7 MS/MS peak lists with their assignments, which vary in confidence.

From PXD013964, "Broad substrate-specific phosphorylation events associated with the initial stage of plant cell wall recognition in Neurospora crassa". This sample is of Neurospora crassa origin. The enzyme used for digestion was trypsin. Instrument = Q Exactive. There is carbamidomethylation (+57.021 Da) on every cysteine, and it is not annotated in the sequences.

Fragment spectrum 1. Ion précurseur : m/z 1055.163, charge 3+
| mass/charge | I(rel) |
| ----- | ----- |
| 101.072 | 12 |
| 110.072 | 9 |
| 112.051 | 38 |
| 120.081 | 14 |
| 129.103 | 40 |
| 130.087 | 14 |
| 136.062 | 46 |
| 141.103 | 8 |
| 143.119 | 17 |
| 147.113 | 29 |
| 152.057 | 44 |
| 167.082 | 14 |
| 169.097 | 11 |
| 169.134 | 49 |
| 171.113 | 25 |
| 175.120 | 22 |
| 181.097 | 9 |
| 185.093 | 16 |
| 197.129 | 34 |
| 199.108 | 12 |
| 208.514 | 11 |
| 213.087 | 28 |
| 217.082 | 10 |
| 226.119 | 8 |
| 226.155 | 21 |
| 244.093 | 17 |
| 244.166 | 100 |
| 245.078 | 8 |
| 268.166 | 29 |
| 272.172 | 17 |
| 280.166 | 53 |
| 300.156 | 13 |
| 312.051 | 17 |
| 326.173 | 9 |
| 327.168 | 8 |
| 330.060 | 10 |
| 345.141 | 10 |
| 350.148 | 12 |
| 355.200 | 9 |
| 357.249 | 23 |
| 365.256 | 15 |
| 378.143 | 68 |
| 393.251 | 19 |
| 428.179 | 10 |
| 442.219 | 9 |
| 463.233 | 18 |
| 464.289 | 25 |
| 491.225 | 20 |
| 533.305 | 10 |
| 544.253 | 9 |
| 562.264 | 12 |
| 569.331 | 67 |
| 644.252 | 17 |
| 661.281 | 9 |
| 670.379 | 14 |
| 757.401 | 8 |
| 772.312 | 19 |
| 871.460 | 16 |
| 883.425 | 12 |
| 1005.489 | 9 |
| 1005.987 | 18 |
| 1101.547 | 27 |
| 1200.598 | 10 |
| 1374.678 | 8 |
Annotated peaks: 244.166 (y2); 378.143 (b3); 569.331 (y5); 280.166 (b3-H3PO4); 169.134 (int PV-CO); 129.103 (y1-H2O); 197.129 (int PV); 268.166 (int PVA); 147.113 (y1); 213.087 (int PD); 1101.547 (y10); 464.289 (b5-H3PO4); 171.113 (int VA); 357.249 (y3); 226.155 (y2-H2O); 491.225 (b4); 393.251 (b4-H3PO4); 463.233 (a4); 143.119 (int VA-CO); 644.252 (int PSNETD); 244.093 (int NE); 871.460 (y8); 185.093 (int PS); 130.087 (y1-NH3); 167.082 (b2-H3PO4); 670.379 (y6); 101.072 (Q immonium); 199.108 (int TP); 562.264 (b5); 350.148 (a3); 428.179 (int PSNE); 345.141 (int NET); 217.082 (int TD); 326.173 (int PDL); 181.097 (int TP-H2O); 544.253 (b5-H2O); 355.200 (int PVAS); 1374.678 (y13); 226.119 (int QP)
Putative IDs:
1. S(ph)PLIASTPSNETDQPVASSVTENSTPDLPK at M+1 (strong, 90%)
Calculated monoisotopic mass: 3161.4653 Da; Explained intensity: 70%; Cleavages seen: 11 of 29; Neutral mass: 3162.467 Da (M+1 peak)

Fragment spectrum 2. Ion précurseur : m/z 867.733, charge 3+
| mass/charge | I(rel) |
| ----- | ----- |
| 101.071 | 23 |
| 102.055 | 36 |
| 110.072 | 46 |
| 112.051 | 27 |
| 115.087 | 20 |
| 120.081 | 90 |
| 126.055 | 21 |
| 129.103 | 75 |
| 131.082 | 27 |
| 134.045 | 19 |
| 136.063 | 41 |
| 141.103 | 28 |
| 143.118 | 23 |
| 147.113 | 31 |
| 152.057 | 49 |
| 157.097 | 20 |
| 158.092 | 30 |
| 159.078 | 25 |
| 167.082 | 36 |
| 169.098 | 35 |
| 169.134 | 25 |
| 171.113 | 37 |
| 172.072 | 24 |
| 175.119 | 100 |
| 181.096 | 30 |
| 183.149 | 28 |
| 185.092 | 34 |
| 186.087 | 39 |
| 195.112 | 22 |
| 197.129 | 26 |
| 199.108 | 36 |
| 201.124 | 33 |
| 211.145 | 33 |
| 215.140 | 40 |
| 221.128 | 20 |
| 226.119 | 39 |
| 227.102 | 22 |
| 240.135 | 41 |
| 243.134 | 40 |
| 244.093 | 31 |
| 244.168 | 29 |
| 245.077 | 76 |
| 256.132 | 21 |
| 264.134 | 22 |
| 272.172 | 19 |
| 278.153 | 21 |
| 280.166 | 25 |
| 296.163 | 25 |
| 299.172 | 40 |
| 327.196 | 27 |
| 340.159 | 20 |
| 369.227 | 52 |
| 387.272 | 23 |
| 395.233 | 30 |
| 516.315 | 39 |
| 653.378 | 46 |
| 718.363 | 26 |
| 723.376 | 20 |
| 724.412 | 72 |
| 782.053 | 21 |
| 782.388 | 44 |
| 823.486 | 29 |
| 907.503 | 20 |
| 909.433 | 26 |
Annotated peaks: 175.119 (y1); 724.412 (y6); 653.378 (y5); 110.072 (H immonium); 299.172 (int VAQ); 516.315 (y4); 102.055 (E immonium); 244.093 (int ADG); 158.092 (y1-NH3); 395.233 (int PPTV); 823.486 (y7); 327.196 (y5^2); 131.082 (a2); 718.363 (y13-H3PO4^2); 159.078 (b2); 296.163 (int PPT); 101.071 (Q immonium); 387.272 (y3); 278.153 (int PPT-H2O); 256.132 (b3)
Putative IDs:
1. SAPPTVAQEADGIS(ph)DEEVAHELVR at M+1 (strong, 90%)
Calculated monoisotopic mass: 2599.1803 Da; Explained intensity: 33%; Cleavages seen: 8 of 23; Neutral mass: 2600.177 Da (M+1 peak)

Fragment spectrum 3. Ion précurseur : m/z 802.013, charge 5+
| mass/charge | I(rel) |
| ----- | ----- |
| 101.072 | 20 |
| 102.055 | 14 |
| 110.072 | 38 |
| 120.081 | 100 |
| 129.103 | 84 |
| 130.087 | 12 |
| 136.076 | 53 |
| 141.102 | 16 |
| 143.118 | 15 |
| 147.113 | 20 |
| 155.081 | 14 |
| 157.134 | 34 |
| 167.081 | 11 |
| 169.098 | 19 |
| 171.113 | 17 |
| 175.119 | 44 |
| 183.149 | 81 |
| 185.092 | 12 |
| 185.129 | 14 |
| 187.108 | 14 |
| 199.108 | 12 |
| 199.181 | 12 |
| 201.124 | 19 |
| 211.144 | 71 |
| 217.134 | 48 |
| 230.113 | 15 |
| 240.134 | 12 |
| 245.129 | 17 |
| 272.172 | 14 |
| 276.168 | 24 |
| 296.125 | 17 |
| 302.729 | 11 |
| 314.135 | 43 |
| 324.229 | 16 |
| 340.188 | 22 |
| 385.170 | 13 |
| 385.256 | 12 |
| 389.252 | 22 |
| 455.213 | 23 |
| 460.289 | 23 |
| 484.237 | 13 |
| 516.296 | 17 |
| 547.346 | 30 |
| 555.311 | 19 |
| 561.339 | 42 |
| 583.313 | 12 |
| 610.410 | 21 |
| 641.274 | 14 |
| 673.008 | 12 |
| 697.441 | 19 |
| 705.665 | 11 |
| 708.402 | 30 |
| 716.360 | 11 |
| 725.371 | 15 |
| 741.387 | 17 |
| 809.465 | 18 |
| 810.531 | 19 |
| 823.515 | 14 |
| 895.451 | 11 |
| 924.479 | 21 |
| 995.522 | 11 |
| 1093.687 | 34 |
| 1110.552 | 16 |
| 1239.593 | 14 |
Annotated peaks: 120.081 (F immonium); 183.149 (a2); 211.144 (b2); 175.119 (y1); 314.135 (int PTD); 561.339 (y5); 110.072 (H immonium); 157.134 (int IA-CO); 708.402 (y6); 276.168 (y2); 455.213 (int PLED); 460.289 (y4); 389.252 (y3); 340.188 (int PIE); 924.479 (y8); 169.098 (int AP); 809.465 (y7); 741.387 (b14-H3PO4^2); 296.125 (int PTD-H2O); 171.113 (int IG); 324.229 (b3); 1110.552 (y10); 141.102 (int AP-CO); 725.371 (y13^2); 143.118 (int IG-CO); 102.055 (E immonium); 185.129 (int IA); 155.081 (int PG); 1239.593 (y11); 583.313 (int PTDIGV); 185.092 (int SP); 199.108 (int PT); 895.451 (b16^2); 995.522 (y9); 716.360 (y13-H2O^2); 167.081 (int SP-H2O)
Putative IDs:
1. LPLPIEEEVHT(ph)PGSPIIAPTDIGVPLEDADTFTALTR at M+1 (weak, 50%)
2. LPLPIEEEVHTPGS(ph)PIIAPTDIGVPLEDADTFTALTR at M+1 (weak, 40%)
The doubt is over which residue is modified.
Neutral mass: 4005.029 Da (M+1 peak)

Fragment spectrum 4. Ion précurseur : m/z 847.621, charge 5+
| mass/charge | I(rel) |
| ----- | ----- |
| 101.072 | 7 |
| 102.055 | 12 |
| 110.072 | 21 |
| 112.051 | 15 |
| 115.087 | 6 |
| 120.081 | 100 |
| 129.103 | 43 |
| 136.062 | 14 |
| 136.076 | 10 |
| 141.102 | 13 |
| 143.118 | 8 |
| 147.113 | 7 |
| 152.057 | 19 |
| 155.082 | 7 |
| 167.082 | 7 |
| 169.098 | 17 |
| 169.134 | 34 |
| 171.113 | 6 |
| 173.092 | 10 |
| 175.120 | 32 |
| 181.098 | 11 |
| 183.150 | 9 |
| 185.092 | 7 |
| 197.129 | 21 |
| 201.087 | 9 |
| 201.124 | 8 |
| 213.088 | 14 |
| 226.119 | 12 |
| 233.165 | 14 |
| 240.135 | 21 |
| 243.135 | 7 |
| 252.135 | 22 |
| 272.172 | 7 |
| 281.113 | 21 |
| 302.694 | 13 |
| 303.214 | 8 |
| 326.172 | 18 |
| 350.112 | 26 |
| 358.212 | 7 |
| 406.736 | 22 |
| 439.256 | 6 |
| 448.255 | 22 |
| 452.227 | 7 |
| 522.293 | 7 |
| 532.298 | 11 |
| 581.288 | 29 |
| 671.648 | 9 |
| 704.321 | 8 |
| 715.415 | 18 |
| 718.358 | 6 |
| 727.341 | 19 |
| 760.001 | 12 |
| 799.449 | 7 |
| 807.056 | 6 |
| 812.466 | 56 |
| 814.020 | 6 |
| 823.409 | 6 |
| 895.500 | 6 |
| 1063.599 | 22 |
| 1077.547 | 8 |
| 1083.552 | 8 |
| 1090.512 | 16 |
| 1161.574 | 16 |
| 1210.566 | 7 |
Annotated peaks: 120.081 (F immonium); 812.466 (y8); 169.134 (int PV-CO); 175.120 (y1); 581.288 (y11^2); 350.112 (int APT(ph)); 448.255 (y9-H3PO4^2); 406.736 (y8^2); 1063.599 (y11-H3PO4); 240.135 (b2-H2O); 197.129 (int PV); 110.072 (H immonium); 715.415 (y7); 169.098 (int PA); 1161.574 (y11); 213.088 (int DP); 141.102 (int PA-CO); 102.055 (a1); 532.298 (y11-H3PO4^2); 201.124 (int IS); 1083.552 (b9); 167.082 (int PS-H2O); 243.135 (int IE); 185.092 (int PS); 358.212 (y7^2); 807.056 (b22^3); 895.500 (y9-H3PO4); 823.409 (y23^3); 439.256 (int PVIE)
Putative IDs:
1. EKVDLFVHDPSEPAISHAPT(ph)PAPVIETIPAT(ph)PPASSVVR at M+2 (very weak, 25%)
2. EKVDLFVHDPS(ph)EPAISHAPTPAPVIETIPAT(ph)PPASSVVR at M+2 (very weak, 20%)
3. EKVDLFVHDPSEPAIS(ph)HAPTPAPVIETIPAT(ph)PPASSVVR at M+2 (very weak, 10%)
4. other (weak, 45%)
The doubt is over which residue is modified.
Neutral mass: 4233.069 Da (M+2 peak)

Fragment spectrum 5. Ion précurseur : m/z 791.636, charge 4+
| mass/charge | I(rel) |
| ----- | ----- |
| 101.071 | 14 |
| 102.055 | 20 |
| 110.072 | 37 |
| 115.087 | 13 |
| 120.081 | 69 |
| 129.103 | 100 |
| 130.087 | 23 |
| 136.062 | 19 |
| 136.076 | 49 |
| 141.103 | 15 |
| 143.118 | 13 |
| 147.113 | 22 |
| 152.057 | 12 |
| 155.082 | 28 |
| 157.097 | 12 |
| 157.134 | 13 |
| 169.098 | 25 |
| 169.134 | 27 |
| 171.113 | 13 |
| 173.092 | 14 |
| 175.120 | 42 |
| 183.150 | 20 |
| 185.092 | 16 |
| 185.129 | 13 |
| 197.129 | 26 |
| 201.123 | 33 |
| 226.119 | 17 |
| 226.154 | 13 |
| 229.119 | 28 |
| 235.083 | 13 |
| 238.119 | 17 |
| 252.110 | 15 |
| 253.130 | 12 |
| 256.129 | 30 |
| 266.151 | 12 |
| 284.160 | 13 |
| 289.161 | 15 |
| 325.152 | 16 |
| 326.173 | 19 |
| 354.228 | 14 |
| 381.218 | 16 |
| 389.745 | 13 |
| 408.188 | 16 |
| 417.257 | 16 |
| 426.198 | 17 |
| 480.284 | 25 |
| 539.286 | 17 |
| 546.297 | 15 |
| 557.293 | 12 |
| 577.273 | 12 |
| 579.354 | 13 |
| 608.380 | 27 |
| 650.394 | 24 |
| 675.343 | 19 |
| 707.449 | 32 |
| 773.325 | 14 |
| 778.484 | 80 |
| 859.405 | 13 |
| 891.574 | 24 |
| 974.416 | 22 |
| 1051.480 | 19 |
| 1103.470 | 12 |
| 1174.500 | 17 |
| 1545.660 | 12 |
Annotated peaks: 778.484 (b8); 175.120 (y1); 707.449 (b7); 256.129 (int PGT); 608.380 (b6); 480.284 (int PPSVV); 891.574 (b9); 974.416 (y8-H3PO4); 102.055 (E immonium); 675.343 (y5); 1051.480 (y19-H3PO4^2); 1174.500 (y10-H3PO4); 226.119 (int APG); 238.119 (int PGT-H2O); 417.257 (y3); 289.161 (y2); 546.297 (y4); 354.228 (b7^2); 773.325 (y13-H3PO4^2); 226.154 (b2); 389.745 (b8^2); 284.160 (int PSV); 579.354 (int PPSVVV); 859.405 (y7-H3PO4); 1103.470 (y9-H3PO4); 1545.660 (y13-H3PO4); 557.293 (int PGTSTI); 266.151 (int PSV-H2O)
Putative IDs:
1. KPPSVVVAIAPGTSTILEEAEDS(ph)DEEKNR at M+2 (very strong, 99%)
Calculated monoisotopic mass: 3160.5177 Da; Explained intensity: 41%; Cleavages seen: 10 of 28; Neutral mass: 3162.515 Da (M+2 peak)

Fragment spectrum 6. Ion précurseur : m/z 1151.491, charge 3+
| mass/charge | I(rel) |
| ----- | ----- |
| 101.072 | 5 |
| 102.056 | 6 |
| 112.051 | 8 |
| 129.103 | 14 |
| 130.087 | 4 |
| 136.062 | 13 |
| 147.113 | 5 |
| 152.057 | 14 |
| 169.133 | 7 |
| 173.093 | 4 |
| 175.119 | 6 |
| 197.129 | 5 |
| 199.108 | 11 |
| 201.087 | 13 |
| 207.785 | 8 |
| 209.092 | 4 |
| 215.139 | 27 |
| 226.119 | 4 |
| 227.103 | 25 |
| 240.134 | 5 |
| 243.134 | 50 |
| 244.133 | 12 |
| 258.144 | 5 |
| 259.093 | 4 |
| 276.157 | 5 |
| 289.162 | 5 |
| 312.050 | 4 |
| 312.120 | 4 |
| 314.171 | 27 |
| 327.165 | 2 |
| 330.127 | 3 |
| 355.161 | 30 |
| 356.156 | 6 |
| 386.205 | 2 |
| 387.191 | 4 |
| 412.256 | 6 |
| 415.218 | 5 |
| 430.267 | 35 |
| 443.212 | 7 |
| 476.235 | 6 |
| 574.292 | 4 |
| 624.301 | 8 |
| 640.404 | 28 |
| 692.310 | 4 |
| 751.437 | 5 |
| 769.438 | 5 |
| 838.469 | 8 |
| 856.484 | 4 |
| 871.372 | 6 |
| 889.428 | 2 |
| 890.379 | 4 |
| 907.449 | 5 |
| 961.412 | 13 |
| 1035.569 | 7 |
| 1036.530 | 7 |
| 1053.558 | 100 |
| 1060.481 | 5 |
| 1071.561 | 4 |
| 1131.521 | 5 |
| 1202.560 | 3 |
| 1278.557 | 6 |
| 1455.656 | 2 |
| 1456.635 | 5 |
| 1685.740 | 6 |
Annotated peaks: 243.134 (b2); 355.161 (int PEQ); 314.171 (b3); 215.139 (a2); 129.103 (y1-H2O); 961.412 (y9-H3PO4); 443.212 (b4); 102.056 (E immonium); 476.235 (y4); 1685.740 (y16-H3PO4); 1278.557 (y23-H3PO4^2); 101.072 (Q immonium); 1131.521 (y11-H3PO4); 258.144 (y2-H2O); 1060.481 (y10-H3PO4); 276.157 (y2); 415.218 (a4); 147.113 (y1); 387.191 (y3-H2O); 890.379 (y8-H3PO4); 692.310 (y6); 312.120 (int EAE-H2O); 130.087 (y1-NH3); 1202.560 (y12-H3PO4); 330.127 (int EAE)
Putative IDs:
1. LEAEPEQPEEEEEKPEQEAAVAS(ph)ESEAEEK at M+2 (strong, 85%)
2. other (very weak, 15%)
Calculated monoisotopic mass: 3449.4407 Da; Explained intensity: 39%; Cleavages seen: 7 of 29; Neutral mass: 3451.451 Da (M+2 peak)

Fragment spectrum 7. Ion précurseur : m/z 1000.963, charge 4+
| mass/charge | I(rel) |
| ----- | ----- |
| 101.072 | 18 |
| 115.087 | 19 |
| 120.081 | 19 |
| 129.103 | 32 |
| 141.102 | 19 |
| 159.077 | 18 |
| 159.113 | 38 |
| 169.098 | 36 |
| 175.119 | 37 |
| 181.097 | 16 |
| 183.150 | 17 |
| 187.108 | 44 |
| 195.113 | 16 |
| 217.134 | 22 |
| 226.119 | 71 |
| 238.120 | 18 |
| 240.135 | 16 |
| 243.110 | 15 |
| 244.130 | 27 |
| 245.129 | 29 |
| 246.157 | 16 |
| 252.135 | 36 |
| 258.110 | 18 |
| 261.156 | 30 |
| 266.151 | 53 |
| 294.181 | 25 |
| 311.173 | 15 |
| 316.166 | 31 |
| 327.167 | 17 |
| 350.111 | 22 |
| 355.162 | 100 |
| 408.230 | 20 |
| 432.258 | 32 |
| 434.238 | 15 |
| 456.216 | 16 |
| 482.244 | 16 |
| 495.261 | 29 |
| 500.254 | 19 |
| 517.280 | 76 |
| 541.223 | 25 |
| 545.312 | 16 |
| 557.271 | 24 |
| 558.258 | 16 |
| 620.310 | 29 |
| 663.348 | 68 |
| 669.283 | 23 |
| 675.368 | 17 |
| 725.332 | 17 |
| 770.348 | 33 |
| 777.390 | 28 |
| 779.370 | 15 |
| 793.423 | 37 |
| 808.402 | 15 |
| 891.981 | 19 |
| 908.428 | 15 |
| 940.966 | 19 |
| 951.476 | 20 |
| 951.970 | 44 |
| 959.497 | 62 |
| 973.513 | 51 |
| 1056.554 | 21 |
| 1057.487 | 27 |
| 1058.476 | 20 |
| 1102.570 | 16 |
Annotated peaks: 355.162 (int PQE); 663.348 (y6); 266.151 (int PPA); 973.513 (y9); 129.103 (y1-H2O); 261.156 (y2); 495.261 (y4); 620.310 (int PQEPPA); 777.390 (y7); 244.130 (y2-NH3); 541.223 (int PAADAD); 557.271 (b5); 350.111 (int PAT(ph)); 1056.554 (y10-H3PO4); 408.230 (y3); 940.966 (y18-H3PO4^2); 120.081 (F immonium); 101.072 (Q immonium); 258.110 (int AAD); 725.332 (b7-NH3); 240.135 (int PAA); 808.402 (y15-H3PO4^2); 243.110 (int NAG); 311.173 (int PVN); 434.238 (int PPAPA)
Putative IDs:
1. SNQNLNAGVTPAADADQPQEPPAPAT(ph)PIT(ph)PVNPASFNK at M+1 (moderate, 65%)
2. SNQNLNAGVT(ph)PAADADQPQEPPAPATPIT(ph)PVNPASFNK at M+1 (very weak, 5%)
3. SN(deam)QNLNAGVTPAADADQPQEPPAPAT(ph)PIT(ph)PVNPASFNK (very weak, 5%)
4. other (very weak, 25%)
Neutral mass: 3999.823 Da (M+1 peak)